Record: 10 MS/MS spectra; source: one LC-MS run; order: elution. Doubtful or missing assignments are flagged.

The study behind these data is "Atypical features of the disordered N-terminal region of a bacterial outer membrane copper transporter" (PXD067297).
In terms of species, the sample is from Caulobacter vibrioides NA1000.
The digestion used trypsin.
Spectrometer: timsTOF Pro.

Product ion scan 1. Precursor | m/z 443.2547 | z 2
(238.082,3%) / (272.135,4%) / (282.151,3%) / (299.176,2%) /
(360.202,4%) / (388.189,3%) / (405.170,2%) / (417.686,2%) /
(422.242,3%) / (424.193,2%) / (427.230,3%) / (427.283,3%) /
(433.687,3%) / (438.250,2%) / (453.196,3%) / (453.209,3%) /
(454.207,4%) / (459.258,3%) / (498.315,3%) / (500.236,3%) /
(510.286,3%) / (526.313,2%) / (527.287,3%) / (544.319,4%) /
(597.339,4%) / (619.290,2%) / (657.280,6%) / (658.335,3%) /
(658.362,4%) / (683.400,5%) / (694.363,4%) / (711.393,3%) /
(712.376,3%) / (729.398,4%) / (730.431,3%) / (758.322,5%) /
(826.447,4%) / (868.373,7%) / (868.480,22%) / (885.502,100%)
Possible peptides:
1. RANIAANR, 99%
Formula: C35H64N16O11
Theoretical neutral mass: 884.4940 Da
Precursor error: +0.9 ppm
Cleavages seen: 6 of 7
Annotation:
- 885.502: precursor
- 729.398: y(7)
- 694.363: b(7)-NH3
- 272.135: y(2)-NH3
- 360.202: y(3)
- 544.319: y(5)
- 597.339: b(6)
- 658.362: y(6)
- 711.393: b(7)
- 712.376: y(7)-NH3
- 498.315: a(5)
- 527.287: y(5)-NH3
- 299.176: b(6)^2
- 438.250: b(4)-NH3
- 526.313: b(5)

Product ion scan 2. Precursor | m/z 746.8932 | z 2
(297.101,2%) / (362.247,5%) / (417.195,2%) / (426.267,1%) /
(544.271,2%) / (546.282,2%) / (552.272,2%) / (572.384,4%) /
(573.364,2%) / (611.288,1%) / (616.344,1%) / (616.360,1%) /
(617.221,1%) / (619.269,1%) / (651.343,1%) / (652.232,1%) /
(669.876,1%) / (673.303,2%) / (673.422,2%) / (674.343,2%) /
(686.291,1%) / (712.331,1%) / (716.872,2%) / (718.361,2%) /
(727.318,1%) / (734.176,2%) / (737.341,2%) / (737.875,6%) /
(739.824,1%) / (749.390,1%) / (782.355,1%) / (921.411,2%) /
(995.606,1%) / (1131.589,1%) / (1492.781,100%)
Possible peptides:
1. TGSC[+57.0215]KGQTTPISKK, 60%
Annotation:
- 1492.781: precursor
- 737.875: precursor-H2O^2
- 362.247: y(3)
- 572.384: y(5)
- 921.411: b(9)
- 673.422: y(6)

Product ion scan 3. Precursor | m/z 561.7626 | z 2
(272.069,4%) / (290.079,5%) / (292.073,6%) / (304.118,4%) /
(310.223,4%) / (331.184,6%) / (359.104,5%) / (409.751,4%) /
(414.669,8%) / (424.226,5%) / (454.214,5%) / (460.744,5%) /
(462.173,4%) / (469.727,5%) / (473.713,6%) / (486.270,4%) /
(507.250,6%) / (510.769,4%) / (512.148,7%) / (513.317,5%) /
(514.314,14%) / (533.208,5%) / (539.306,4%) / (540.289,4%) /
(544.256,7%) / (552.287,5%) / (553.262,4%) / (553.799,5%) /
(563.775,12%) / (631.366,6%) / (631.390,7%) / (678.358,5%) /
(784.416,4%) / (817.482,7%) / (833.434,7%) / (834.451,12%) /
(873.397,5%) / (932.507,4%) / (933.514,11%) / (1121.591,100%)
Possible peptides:
1. EC[+57.0215]SDSALKGR, 60%
Annotation:
- 631.390: y(6)
- 833.434: y(8)
- 290.079: b(2)
- 359.104: b(3)-H2O
- 272.069: b(2)-H2O

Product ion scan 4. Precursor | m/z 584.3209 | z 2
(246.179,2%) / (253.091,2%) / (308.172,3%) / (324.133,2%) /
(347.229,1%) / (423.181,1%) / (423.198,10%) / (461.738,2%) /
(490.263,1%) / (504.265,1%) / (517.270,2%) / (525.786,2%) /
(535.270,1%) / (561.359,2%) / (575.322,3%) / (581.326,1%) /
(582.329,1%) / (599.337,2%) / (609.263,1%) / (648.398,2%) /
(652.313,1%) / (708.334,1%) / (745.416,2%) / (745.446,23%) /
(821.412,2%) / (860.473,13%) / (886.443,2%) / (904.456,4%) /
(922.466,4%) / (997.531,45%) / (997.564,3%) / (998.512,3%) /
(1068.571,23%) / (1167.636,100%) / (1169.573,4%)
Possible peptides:
1. VAHDPSTLTVK, 99%
Formula: C51H86N14O17
Theoretical neutral mass: 1166.6295 Da
Precursor error: -2.0 ppm
Cleavages seen: 9 of 10
Annotation:
- 1167.636: precursor
- 997.531: y(9)
- 1068.571: y(10)
- 745.446: y(7)
- 860.473: y(8)
- 423.198: b(4)
- 904.456: b(9)-H2O
- 922.466: b(9)
- 308.172: b(3)
- 575.322: precursor-H2O^2
- 324.133: internal AHD
- 253.091: internal HD
- 648.398: y(6)
- 821.412: b(8)
- 561.359: y(5)
- 599.337: internal PSTLTV
- 246.179: y(2)
- 461.738: b(9)^2
- 525.786: y(10)-H2O^2
- 347.229: y(3)
- 490.263: y(9)-H2O^2
- 708.334: b(7)

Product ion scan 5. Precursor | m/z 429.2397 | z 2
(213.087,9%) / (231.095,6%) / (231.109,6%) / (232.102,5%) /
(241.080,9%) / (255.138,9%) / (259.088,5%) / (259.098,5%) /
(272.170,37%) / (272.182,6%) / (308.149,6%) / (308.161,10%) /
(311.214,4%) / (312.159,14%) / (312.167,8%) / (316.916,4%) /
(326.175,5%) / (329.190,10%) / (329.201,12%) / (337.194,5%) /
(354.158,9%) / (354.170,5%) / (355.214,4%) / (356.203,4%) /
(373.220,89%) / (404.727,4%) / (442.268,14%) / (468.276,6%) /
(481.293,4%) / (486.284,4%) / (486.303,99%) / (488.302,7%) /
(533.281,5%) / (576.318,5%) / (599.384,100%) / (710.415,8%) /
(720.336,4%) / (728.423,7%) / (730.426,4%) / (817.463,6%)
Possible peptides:
1. EELITPR, 99%
Formula: C37H64N10O13
Theoretical neutral mass: 856.4654 Da
Precursor error: -0.7 ppm
Cleavages seen: 5 of 6
Annotation:
- 599.384: y(5)
- 486.303: y(4)
- 373.220: y(3)
- 272.170: y(2)
- 241.080: b(2)-H2O
- 710.415: y(6)-H2O
- 728.423: y(6)
- 231.095: a(2)
- 259.088: b(2)
- 354.170: b(3)-H2O
- 355.214: y(3)-H2O
- 356.203: y(6)-NH3^2

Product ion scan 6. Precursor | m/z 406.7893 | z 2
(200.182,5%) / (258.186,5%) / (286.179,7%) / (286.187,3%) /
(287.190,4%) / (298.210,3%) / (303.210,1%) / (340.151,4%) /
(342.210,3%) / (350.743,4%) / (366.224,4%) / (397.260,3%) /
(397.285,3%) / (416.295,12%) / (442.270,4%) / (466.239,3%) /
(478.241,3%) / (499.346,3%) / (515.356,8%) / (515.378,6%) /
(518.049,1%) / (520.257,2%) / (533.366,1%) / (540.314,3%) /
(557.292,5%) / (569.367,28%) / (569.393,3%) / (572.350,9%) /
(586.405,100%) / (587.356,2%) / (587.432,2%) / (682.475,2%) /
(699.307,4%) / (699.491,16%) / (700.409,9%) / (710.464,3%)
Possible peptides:
1. LLAVIKR, 99%
Formula: C38H73N11O8
Theoretical neutral mass: 811.5644 Da
Precursor error: -0.4 ppm
Cleavages seen: 5 of 6
Annotation:
- 586.405: y(5)
- 569.367: y(5)-NH3
- 699.491: y(6)
- 416.295: y(3)
- 515.356: y(4)
- 258.186: y(4)^2
- 298.210: b(3)
- 286.187: y(2)-NH3
- 397.285: b(4)
- 303.210: y(2)

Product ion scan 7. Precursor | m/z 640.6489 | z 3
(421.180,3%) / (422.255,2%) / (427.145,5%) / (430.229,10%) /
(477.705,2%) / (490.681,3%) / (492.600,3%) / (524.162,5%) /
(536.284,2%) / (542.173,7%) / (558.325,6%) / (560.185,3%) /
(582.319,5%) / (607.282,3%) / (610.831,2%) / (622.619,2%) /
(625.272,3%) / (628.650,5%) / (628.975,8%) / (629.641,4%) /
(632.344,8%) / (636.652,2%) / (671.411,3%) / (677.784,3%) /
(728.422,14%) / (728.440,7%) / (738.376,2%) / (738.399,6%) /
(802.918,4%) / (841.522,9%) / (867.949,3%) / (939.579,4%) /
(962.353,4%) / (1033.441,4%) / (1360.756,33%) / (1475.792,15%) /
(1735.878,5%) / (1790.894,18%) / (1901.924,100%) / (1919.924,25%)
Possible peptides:
1. EGEEDPAHDVLGLKPGEK, 99%
Formula: C82H130N22O31
Theoretical neutral mass: 1918.9272 Da
Precursor error: -1.2 ppm
Cleavages seen: 10 of 17
Annotation:
- 1360.756: y(13)
- 1790.894: y(17)
- 1475.792: y(14)
- 728.422: y(7)
- 430.229: y(4)
- 841.522: y(8)
- 542.173: b(5)-H2O
- 558.325: y(5)
- 738.399: y(14)^2
- 427.145: b(4)-H2O
- 802.918: y(15)^2
- 962.353: b(9)-H2O
- 625.272: b(12)^2
- 671.411: y(6)
- 560.185: b(5)
- 490.681: b(9)^2

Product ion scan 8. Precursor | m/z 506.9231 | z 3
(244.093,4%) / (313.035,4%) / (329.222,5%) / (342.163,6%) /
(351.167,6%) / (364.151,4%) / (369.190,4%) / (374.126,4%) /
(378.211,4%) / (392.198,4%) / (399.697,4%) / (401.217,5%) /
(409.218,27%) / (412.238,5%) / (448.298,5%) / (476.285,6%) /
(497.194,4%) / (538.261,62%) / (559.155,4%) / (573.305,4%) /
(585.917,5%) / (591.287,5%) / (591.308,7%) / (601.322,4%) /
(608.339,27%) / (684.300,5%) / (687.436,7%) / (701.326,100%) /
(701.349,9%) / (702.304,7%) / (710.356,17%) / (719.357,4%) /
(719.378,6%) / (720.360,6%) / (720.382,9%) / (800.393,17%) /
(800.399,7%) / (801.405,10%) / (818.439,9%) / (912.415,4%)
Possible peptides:
1. KVTFDQVYEAYR, 99%
Formula: C70H103N17O21
Theoretical neutral mass: 1517.7514 Da
Precursor error: -2.6 ppm
Cleavages seen: 8 of 11
Annotation:
- 701.326: y(5)
- 538.261: y(4)
- 409.218: y(3)
- 800.393: y(6)
- 801.405: b(7)-NH3
- 818.439: b(7)
- 701.349: b(6)-H2O
- 591.308: b(5)
- 719.378: b(6)
- 342.163: y(5)-H2O^2
- 476.285: b(4)
- 351.167: y(5)^2
- 591.287: b(10)^2
- 329.222: b(3)
- 401.217: b(7)-NH3^2
- 684.300: y(5)-NH3
- 392.198: y(3)-NH3
- 244.093: internal DQ
- 364.151: internal TFD
- 573.305: b(5)-H2O

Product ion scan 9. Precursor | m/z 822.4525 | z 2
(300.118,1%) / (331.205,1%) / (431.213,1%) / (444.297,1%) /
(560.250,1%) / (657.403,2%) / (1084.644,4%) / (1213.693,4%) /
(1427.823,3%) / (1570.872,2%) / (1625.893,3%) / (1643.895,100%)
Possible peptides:
1. TDTLEGLKENVIVGR, 90%
Formula: C70H122N20O25
Theoretical neutral mass: 1642.8890 Da
Precursor error: +0.9 ppm
Cleavages seen: 6 of 14
Annotation:
- 1643.895: precursor
- 1084.644: y(10)
- 1213.693: y(11)
- 1427.823: y(13)
- 657.403: y(6)
- 560.250: b(5)
- 431.213: b(4)
- 300.118: b(3)-H2O
- 331.205: y(3)
- 444.297: y(4)

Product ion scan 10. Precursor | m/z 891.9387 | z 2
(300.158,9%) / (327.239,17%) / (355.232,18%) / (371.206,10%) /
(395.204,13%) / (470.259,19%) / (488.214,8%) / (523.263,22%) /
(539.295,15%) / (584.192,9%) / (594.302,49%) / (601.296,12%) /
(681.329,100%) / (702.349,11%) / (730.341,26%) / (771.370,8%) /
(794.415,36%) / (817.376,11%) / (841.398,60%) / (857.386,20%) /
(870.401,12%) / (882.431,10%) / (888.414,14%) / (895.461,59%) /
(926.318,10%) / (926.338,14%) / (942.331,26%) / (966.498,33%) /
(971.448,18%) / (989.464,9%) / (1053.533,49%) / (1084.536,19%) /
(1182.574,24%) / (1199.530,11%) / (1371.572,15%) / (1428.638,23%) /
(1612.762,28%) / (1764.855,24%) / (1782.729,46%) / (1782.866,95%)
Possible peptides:
1. AVAIDMESATISAQGYR, 99%
Formula: C75H123N21O27S
Theoretical neutral mass: 1781.8618 Da
Precursor error: +0.6 ppm
Cleavages seen: 13 of 16
Annotation:
- 681.329: y(6)
- 1782.866: precursor
- 895.461: y(8)
- 1053.533: y(10)
- 594.302: y(5)
- 794.415: y(7)
- 966.498: y(9)
- 1612.762: y(15)
- 730.341: b(7)
- 1182.574: y(11)
- 1428.638: y(13)
- 523.263: y(4)
- 1084.536: b(11)-H2O
- 470.259: b(5)
- 971.448: b(10)-H2O
- 355.232: b(4)
- 327.239: a(4)
- 888.414: b(9)
- 395.204: y(3)
- 870.401: b(9)-H2O
- 601.296: b(6)
- 702.349: a(7)
- 817.376: b(8)
- 989.464: b(10)
- 771.370: y(14)^2
Probable second peptide in the scan: KGGGAPAGGGMPGGM[+15.9949]GDMDF, charge 2, m/z 891.86; its peaks: b(5) 371.206, b(7) 539.295, b(11) 841.398, y(9) 942.331, b(15) 1199.530, b(17) 1371.572